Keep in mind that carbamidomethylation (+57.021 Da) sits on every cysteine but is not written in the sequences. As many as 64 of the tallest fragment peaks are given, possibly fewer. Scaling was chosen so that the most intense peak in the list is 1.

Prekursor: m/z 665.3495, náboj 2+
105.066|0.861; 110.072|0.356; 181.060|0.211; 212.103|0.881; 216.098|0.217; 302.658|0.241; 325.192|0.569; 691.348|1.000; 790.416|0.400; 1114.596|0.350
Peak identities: 216.098 b2 | 691.348 y7 | 790.416 y8 | 1114.596 y11
Best candidate: SQPNLVGYGAAPR
How sure: fairly confident, 90%
Close rivals: none found
PTMs: none; Calculated mass: 1328.6837 Da; Mass error: +0.6 ppm; Cleavages seen: 3 of 12; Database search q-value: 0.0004; Observed mass: 1328.684 Da

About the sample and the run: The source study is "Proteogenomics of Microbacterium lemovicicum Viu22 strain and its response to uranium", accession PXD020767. Taxon: Microbacterium sp. LEw-1055. Experimental condition: strain: Viu22. Proteolysis was carried out with trypsin. The experiment used Q Exactive HF as its mass spectrometer.